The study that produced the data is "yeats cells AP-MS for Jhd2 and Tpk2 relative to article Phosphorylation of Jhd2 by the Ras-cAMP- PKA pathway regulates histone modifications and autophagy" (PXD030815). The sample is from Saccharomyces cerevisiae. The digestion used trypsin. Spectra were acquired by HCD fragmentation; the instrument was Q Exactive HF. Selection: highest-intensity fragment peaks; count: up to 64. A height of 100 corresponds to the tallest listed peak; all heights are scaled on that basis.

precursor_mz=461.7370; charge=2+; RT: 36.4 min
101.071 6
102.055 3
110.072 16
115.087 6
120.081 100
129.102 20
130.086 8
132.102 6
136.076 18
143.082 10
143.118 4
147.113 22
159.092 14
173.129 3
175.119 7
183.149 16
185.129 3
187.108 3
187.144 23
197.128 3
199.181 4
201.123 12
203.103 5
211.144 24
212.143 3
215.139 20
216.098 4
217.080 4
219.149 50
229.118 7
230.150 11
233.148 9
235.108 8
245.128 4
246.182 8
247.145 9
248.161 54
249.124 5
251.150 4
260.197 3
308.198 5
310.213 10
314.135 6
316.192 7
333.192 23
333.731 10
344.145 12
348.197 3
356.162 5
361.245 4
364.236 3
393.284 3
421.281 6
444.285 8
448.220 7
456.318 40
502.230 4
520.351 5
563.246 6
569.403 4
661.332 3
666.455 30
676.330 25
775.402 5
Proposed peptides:
1. FVLDDWK - 99%
Modified residues: none
Calculated mass: 921.4596 Da
Share of listed intensity explained: 39%
Neutral mass: 921.459 Da
Residues whose order the peaks leave open: none
Peak labels: 120.081 is Imm-F; 219.149 is a2; 676.330 is y5; 333.192 is y2; 147.113 is y1; 129.102 is y1-H2O; 159.092 is Imm-W; 344.145 is internal LDD; 247.145 is b2; 130.086 is y1-NH3; 448.220 is y3; 563.246 is y4; 775.402 is y6